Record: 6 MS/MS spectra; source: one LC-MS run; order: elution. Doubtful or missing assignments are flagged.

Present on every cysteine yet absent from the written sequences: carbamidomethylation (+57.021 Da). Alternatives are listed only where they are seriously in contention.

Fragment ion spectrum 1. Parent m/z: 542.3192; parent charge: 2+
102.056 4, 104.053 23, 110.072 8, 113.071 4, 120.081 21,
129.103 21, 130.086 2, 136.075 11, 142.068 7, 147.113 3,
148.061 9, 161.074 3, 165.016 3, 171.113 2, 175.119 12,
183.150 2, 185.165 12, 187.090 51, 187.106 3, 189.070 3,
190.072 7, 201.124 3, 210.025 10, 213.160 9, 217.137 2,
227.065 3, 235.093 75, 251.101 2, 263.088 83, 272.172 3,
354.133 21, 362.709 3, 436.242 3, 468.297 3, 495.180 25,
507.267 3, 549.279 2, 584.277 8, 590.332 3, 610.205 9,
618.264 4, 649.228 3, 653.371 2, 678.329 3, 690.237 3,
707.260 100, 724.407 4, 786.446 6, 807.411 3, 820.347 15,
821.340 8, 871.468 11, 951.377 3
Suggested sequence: unassigned

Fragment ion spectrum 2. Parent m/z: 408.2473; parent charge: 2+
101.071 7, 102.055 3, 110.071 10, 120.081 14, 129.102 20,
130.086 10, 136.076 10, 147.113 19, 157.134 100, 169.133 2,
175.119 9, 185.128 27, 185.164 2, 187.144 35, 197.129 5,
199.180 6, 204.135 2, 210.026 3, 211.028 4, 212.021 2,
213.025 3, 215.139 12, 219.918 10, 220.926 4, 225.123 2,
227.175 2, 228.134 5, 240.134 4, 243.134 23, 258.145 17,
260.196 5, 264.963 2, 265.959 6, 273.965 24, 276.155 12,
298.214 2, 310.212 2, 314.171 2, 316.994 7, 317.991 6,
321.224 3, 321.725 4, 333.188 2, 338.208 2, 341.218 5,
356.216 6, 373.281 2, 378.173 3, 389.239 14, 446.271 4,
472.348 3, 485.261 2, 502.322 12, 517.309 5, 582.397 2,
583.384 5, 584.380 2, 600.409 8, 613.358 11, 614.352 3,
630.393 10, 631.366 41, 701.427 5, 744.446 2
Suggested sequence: AIELLEK
Match probability: 95%
Elemental formula: C37H66N8O12 | Share of listed intensity explained: 58%
What each peak is:
101.071 7 "?", 102.055 3 "imm. E", 110.071 10 "?", 120.081 14 "?", 129.102 20 "y1-H2O",
130.086 10 "y1-NH3", 136.076 10 "?", 147.113 19 "y1", 157.134 100 "a2", 169.133 2 "?",
175.119 9 "?", 185.128 27 "b2", 185.164 2 "?", 187.144 35 "?", 197.129 5 "?",
199.180 6 "internal LL-CO", 204.135 2 "?", 210.026 3 "?", 211.028 4 "?", 212.021 2 "?",
213.025 3 "?", 215.139 12 "internal IE-CO", 219.918 10 "?", 220.926 4 "?", 225.123 2 "internal IE-H2O",
227.175 2 "internal LL", 228.134 5 "?", 240.134 4 "?", 243.134 23 "internal IE", 258.145 17 "y2-H2O",
260.196 5 "?", 264.963 2 "?", 265.959 6 "?", 273.965 24 "?", 276.155 12 "y2",
298.214 2 "?", 310.212 2 "?", 314.171 2 "b3", 316.994 7 "?", 317.991 6 "?",
321.224 3 "?", 321.725 4 "?", 333.188 2 "?", 338.208 2 "internal IEL-H2O", 341.218 5 "?",
356.216 6 "internal IEL", 373.281 2 "?", 378.173 3 "?", 389.239 14 "y3", 446.271 4 "?",
472.348 3 "?", 485.261 2 "internal ELLE", 502.322 12 "y4", 517.309 5 "?", 582.397 2 "?",
583.384 5 "?", 584.380 2 "?", 600.409 8 "?", 613.358 11 "y5-H2O", 614.352 3 "?",
630.393 10 "?", 631.366 41 "y5", 701.427 5 "?", 744.446 2 "y6"

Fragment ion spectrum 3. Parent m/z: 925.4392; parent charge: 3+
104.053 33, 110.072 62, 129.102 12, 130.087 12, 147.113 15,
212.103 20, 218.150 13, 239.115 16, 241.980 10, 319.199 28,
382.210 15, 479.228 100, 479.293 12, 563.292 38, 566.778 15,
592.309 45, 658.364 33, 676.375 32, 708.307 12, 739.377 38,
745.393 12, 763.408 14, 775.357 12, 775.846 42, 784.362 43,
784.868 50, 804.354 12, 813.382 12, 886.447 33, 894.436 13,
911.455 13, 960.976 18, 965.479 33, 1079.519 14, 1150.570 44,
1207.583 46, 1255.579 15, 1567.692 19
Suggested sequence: unknown

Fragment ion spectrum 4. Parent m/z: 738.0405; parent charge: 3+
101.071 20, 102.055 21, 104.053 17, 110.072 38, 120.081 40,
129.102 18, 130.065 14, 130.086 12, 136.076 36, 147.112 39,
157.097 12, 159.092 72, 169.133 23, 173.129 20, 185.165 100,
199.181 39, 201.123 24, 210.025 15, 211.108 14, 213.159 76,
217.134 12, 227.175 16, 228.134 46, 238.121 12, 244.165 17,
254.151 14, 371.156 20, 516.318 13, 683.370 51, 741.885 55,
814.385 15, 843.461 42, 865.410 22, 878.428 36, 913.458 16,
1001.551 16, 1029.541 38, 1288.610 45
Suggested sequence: DSSKRICVANTHLYWHPK
Match probability: 75%
Alternatives: something else (prob. 25%)
What each peak is:
101.071 20 "?", 102.055 21 "?", 104.053 17 "?", 110.072 38 "imm. H", 120.081 40 "?",
129.102 18 "y1-H2O", 130.065 14 "?", 130.086 12 "y1-NH3", 136.076 36 "imm. Y", 147.112 39 "y1",
157.097 12 "?", 159.092 72 "imm. W", 169.133 23 "?", 173.129 20 "?", 185.165 100 "?",
199.181 39 "?", 201.123 24 "?", 210.025 15 "?", 211.108 14 "?", 213.159 76 "?",
217.134 12 "?", 227.175 16 "?", 228.134 46 "?", 238.121 12 "?", 244.165 17 "y2",
254.151 14 "?", 371.156 20 "?", 516.318 13 "?", 683.370 51 "y11++", 741.885 55 "b13++",
814.385 15 "?", 843.461 42 "y6", 865.410 22 "?", 878.428 36 "?", 913.458 16 "?",
1001.551 16 "?", 1029.541 38 "?", 1288.610 45 "?"

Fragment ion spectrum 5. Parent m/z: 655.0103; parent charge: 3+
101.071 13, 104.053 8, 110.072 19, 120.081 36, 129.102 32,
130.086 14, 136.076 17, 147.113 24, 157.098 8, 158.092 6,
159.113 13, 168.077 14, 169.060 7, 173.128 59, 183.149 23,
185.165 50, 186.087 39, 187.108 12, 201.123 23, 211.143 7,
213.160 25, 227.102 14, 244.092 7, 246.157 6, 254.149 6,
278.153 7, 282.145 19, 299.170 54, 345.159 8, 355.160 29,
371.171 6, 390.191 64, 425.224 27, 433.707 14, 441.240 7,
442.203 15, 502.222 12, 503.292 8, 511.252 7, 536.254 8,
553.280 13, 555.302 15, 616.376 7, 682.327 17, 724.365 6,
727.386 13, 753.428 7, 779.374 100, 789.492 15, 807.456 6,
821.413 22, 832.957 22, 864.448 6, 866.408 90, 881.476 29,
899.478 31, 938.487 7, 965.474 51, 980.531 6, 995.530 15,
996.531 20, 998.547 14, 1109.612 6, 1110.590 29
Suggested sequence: VLGQLTETGVVSPEQFMK
Match probability: 99%
Elemental formula: C87H143N21O28S | Share of listed intensity explained: 57%
What each peak is:
101.071 13 "imm. Q", 104.053 8 "imm. M", 110.072 19 "?", 120.081 36 "imm. F", 129.102 32 "y1-H2O",
130.086 14 "y1-NH3", 136.076 17 "?", 147.113 24 "y1", 157.098 8 "internal GV", 158.092 6 "?",
159.113 13 "internal VS-CO", 168.077 14 "?", 169.060 7 "?", 173.128 59 "?", 183.149 23 "?",
185.165 50 "a2", 186.087 39 "?", 187.108 12 "internal VS", 201.123 23 "?", 211.143 7 "?",
213.160 25 "b2", 227.102 14 "internal PE", 244.092 7 "?", 246.157 6 "?", 254.149 6 "?",
278.153 7 "y2", 282.145 19 "?", 299.170 54 "?", 345.159 8 "?", 355.160 29 "internal PEQ",
371.171 6 "?", 390.191 64 "y6++", 425.224 27 "y3", 433.707 14 "y7++", 441.240 7 "?",
442.203 15 "?", 502.222 12 "?", 503.292 8 "?", 511.252 7 "?", 536.254 8 "y4-NH3",
553.280 13 "y4", 555.302 15 "?", 616.376 7 "?", 682.327 17 "y5", 724.365 6 "?",
727.386 13 "?", 753.428 7 "?", 779.374 100 "y6", 789.492 15 "?", 807.456 6 "?",
821.413 22 "?", 832.957 22 "?", 864.448 6 "?", 866.408 90 "y7", 881.476 29 "b9-H2O",
899.478 31 "b9", 938.487 7 "?", 965.474 51 "y8", 980.531 6 "b10-H2O", 995.530 15 "?",
996.531 20 "?", 998.547 14 "b10", 1109.612 6 "?", 1110.590 29 "?"
Likely interfering peptide: QGIPLCALINQHLSGLAR/3 at m/z 654.36, with b2 (186.087); y2 (246.157); b3 (299.170); y5 (503.292); y6 (616.376); y9 (995.530)

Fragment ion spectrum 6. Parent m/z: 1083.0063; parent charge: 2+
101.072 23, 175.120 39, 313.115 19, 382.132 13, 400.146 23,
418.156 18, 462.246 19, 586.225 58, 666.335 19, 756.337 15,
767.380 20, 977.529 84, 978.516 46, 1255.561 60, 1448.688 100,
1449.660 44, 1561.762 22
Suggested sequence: DSQSWIGGNNEPLTGFTWR
Match probability: 90%
Elemental formula: C96H137N27O31 | Share of listed intensity explained: 74%
What each peak is:
101.072 23 "imm. Q", 175.120 39 "y1", 313.115 19 "b3-H2O", 382.132 13 "?", 400.146 23 "b4-H2O",
418.156 18 "b4", 462.246 19 "y3", 586.225 58 "b5-H2O", 666.335 19 "y5", 756.337 15 "b7-H2O",
767.380 20 "y6", 977.529 84 "y8", 978.516 46 "?", 1255.561 60 "?", 1448.688 100 "y13",
1449.660 44 "?", 1561.762 22 "y14"

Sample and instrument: The analysed material came from Homo sapiens. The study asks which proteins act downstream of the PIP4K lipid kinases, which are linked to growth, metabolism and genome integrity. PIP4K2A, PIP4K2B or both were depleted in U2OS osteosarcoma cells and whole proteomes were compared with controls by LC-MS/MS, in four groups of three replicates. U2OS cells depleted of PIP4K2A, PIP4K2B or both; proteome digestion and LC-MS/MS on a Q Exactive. Recorded for this sample: strain: U2OS; material: cells. Digestion was done with trypsin. Measurements were performed with Q Exactive as the instrument.